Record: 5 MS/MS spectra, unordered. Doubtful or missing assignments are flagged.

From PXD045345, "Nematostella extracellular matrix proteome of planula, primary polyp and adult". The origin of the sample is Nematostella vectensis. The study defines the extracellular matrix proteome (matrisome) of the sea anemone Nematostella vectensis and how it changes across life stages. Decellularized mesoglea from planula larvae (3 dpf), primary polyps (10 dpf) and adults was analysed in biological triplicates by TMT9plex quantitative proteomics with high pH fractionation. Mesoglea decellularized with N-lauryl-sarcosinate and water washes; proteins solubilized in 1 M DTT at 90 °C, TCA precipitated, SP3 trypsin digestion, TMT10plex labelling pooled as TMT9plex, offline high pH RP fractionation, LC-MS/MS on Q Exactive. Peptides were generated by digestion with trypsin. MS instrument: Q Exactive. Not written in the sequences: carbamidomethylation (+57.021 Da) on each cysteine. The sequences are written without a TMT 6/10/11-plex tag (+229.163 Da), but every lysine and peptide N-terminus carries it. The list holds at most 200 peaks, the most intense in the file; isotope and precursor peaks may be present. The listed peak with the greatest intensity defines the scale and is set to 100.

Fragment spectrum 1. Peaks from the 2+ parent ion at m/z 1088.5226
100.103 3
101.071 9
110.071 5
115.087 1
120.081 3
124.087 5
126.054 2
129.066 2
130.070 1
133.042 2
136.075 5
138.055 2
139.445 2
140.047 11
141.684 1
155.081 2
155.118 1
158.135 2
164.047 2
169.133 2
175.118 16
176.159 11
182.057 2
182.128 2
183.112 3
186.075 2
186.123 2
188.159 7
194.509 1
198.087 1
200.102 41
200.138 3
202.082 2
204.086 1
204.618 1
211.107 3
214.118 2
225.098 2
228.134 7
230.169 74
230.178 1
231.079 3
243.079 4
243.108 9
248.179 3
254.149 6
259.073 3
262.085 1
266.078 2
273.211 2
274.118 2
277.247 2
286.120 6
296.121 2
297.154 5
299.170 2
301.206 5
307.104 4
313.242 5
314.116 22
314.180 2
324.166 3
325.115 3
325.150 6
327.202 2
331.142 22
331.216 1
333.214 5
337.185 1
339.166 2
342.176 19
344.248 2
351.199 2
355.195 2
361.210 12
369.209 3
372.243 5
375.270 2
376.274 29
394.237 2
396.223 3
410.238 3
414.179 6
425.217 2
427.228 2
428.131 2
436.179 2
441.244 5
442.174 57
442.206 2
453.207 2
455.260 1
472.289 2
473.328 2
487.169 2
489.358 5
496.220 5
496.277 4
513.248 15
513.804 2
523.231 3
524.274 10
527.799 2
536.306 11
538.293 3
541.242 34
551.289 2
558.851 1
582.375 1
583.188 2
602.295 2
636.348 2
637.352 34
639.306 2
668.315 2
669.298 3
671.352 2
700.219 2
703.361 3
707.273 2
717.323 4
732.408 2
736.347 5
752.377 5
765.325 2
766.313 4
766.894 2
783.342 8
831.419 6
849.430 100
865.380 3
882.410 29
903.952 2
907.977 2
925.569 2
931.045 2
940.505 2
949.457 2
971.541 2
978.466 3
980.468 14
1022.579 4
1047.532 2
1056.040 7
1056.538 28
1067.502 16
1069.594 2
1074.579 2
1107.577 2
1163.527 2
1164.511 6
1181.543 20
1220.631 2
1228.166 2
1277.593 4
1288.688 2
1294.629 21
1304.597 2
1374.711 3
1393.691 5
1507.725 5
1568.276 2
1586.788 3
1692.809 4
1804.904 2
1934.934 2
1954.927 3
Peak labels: none made
Proposed peptides: unknown

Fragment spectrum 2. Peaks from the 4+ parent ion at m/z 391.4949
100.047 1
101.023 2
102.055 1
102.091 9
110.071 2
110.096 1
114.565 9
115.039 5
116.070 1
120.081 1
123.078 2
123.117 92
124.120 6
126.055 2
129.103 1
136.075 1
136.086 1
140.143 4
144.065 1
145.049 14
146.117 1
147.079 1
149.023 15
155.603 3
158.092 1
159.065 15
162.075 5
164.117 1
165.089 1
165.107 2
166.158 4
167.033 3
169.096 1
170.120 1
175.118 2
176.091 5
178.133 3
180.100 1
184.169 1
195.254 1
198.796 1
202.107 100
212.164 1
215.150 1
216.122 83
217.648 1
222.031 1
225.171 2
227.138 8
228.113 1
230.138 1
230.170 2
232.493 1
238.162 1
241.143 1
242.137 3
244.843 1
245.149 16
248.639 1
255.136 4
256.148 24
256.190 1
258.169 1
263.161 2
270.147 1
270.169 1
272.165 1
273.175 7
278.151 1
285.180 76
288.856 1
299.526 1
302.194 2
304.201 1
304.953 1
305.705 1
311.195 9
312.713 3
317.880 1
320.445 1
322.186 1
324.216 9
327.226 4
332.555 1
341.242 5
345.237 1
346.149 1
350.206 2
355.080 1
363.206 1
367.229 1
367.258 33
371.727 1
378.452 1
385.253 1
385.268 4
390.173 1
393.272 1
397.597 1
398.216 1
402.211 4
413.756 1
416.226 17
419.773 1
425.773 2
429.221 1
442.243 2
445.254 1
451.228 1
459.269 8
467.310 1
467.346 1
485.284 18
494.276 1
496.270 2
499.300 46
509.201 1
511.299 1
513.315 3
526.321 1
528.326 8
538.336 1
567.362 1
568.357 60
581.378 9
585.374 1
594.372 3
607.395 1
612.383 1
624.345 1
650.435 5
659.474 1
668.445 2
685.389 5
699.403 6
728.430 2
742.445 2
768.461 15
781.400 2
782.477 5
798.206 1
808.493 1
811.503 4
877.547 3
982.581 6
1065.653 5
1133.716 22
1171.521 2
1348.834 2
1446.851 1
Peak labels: none made
Proposed peptides: unassigned

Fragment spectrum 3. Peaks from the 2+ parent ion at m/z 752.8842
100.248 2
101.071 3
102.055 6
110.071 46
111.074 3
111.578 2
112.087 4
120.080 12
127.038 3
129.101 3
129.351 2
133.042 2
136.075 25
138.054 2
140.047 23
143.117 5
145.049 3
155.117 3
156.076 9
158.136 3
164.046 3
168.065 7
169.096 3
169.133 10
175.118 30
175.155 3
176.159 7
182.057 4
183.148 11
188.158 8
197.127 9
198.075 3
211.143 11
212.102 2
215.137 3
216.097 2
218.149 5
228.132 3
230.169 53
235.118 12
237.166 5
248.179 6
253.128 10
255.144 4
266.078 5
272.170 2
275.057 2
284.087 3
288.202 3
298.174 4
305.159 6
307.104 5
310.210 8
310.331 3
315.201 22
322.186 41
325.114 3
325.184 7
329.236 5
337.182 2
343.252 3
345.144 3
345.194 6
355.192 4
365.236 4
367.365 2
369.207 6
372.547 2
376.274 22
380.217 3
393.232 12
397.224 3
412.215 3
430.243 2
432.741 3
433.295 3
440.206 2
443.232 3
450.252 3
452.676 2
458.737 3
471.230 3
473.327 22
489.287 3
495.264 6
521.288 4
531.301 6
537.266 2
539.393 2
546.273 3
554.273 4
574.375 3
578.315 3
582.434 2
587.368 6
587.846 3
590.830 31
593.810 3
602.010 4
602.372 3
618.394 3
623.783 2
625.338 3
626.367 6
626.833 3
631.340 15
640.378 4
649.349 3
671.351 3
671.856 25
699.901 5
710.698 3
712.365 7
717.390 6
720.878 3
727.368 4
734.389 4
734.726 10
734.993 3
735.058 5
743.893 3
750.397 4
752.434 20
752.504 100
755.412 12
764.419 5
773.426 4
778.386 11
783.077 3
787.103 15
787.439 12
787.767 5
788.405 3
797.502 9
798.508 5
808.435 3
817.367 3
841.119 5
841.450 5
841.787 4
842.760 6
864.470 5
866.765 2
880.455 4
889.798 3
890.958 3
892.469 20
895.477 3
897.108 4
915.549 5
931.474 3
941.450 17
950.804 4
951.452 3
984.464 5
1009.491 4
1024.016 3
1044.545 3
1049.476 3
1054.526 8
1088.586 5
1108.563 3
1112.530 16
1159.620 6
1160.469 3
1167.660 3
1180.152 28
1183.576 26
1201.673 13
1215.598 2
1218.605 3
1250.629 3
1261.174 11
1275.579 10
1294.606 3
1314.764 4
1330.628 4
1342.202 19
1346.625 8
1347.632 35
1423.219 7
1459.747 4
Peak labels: 102.055 -> imm(E); 112.087 -> imm(R-NH3); 120.080 -> imm(F); 136.075 -> imm(Y); 175.118 -> y1; 230.169 -> whole tag; 305.159 -> y2-NH3; 322.186 -> y2; 365.236 -> a1; 393.232 -> b1; 450.252 -> b2; 521.288 -> b3; 578.315 -> b4; 631.340 -> b5-H2O; 649.349 -> b5; 727.368 -> y5; 750.397 -> a6; 778.386 -> b6; 941.450 -> b7; 984.464 -> y8; 1054.526 -> b8; 1112.530 -> y10; 1183.576 -> b9; 1330.628 -> b10
Proposed peptides:
#1 YGAGAEYLEFR, probability 0.80

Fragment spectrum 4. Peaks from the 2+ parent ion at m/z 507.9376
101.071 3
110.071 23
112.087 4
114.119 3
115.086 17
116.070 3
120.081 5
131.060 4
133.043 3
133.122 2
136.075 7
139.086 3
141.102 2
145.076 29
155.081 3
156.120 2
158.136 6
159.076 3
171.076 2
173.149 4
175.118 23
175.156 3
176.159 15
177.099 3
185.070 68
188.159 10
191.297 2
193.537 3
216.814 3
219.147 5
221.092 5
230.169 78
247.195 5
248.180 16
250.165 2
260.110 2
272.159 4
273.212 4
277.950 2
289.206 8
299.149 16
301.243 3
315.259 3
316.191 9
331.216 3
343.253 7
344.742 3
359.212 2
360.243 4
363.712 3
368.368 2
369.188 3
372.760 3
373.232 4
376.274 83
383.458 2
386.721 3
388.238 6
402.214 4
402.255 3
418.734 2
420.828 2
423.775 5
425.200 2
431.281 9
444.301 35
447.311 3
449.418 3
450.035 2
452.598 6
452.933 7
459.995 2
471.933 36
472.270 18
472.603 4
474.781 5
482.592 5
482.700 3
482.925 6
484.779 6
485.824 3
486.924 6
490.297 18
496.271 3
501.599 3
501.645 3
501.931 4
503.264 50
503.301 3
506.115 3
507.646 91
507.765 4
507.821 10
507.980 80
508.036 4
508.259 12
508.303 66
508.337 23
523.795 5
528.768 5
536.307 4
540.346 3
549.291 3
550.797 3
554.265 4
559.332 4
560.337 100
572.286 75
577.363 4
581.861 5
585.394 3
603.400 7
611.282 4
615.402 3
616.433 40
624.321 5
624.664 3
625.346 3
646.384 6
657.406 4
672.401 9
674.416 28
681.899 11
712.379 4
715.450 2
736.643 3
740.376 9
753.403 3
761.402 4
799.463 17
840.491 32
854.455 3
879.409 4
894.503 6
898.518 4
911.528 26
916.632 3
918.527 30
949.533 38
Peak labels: none made
Proposed peptides: no peptide assigned

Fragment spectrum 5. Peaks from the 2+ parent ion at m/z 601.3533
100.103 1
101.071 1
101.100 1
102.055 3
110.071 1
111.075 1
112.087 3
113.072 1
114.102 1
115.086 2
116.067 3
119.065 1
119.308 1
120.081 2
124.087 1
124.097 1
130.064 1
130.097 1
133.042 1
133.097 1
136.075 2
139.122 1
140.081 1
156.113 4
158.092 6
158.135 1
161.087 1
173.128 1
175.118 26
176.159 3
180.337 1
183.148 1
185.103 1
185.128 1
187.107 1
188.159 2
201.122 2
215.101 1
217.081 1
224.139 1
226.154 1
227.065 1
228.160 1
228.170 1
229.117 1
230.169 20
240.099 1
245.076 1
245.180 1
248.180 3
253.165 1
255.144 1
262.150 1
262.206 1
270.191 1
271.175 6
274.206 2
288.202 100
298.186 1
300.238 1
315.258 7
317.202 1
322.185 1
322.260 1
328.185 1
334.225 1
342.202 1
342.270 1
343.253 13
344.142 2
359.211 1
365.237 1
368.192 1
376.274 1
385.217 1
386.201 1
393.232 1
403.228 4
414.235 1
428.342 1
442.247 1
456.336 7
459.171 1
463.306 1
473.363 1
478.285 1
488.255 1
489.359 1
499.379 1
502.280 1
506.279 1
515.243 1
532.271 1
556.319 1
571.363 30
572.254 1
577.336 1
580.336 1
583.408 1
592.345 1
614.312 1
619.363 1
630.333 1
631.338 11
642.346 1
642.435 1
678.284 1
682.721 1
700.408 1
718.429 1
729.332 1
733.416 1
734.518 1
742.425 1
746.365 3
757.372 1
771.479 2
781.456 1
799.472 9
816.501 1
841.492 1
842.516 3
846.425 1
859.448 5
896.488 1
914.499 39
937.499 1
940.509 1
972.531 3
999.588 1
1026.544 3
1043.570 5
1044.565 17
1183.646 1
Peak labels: 102.055 -> imm(E); 112.087 -> imm(R-NH3); 158.092 -> y1-NH3; 175.118 -> y1; 187.107 -> int VD-CO; 201.122 -> int ID-CO; 215.101 -> int VD; 217.081 -> int DE-CO; 227.065 -> int DE-H2O; 229.117 -> int ID; 230.169 -> whole tag; 245.076 -> int DE; 270.191 -> y2-H2O; 271.175 -> y2-NH3; 288.202 -> y2; 315.258 -> a1; 328.185 -> int VDI; 343.253 -> b1; 344.142 -> int DEV; 385.217 -> y3-H2O; 386.201 -> y3-NH3; 403.228 -> y3; 428.342 -> a2; 456.336 -> b2; 459.171 -> int DEVD; 571.363 -> b3; 592.345 -> p-H2O^2+; 614.312 -> y5-NH3; 631.338 -> y5; 700.408 -> b4; 729.332 -> y6-NH3; 746.365 -> y6; 771.479 -> a5; 781.456 -> b5-H2O; 799.472 -> b5; 859.448 -> y7; 896.488 -> b6-H2O; 914.499 -> b6
Proposed peptides:
#1 LIDEVDIR, probability 0.85